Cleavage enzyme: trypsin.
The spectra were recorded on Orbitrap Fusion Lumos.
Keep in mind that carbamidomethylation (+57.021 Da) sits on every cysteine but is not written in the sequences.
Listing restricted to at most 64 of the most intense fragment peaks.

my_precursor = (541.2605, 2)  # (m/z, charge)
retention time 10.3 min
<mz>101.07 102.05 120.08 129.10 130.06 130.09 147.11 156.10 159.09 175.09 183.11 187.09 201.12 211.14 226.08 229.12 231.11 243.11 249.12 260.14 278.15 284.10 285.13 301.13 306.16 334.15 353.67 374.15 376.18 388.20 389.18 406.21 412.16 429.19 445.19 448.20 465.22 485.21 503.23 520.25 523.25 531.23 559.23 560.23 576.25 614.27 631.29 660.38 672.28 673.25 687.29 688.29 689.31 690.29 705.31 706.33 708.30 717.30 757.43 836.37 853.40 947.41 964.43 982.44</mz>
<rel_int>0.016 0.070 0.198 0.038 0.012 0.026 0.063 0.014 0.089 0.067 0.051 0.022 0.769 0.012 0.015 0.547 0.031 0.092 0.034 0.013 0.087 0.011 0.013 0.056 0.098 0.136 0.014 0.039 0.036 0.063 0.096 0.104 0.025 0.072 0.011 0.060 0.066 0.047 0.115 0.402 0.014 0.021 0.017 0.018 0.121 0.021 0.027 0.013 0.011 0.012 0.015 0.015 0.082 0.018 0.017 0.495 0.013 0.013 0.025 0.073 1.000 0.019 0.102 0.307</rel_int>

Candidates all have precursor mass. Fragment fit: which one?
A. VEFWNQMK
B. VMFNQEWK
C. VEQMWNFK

Candidate A, VEFWNQMK. Per candidate, the matched b and y ions number 10 for A, 3 for B and 4 for C.

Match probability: 99%
Peak annotations:
- y1, 147.11
- y2, 278.15
- y3, 406.21
- y4, 520.25
- y5, 706.33
- y5^2, 353.67
- y6, 853.40
- y7, 982.44
- b2, 229.12
- b3, 376.18
- y1-H2O, 129.10
- y1-NH3, 130.09
- y2-H2O, 260.14
- y3-H2O, 388.20
- y3-NH3, 389.18
- y4-NH3, 503.23
- y5-NH3, 689.31
- y6-NH3, 836.37
- y7-H2O, 964.43
- a2, 201.12
- int NQ, 243.11
- int WN, 301.13
- int FW-CO, 306.16
- int FW, 334.15
- int NQM, 374.15
- int WNQ, 429.19
- int FWN, 448.20
- int WNQM, 560.23
- int FWNQ, 576.25
- Imm-Q, 101.07
- Imm-E, 102.05
- Imm-F, 120.08
- Imm-W, 159.09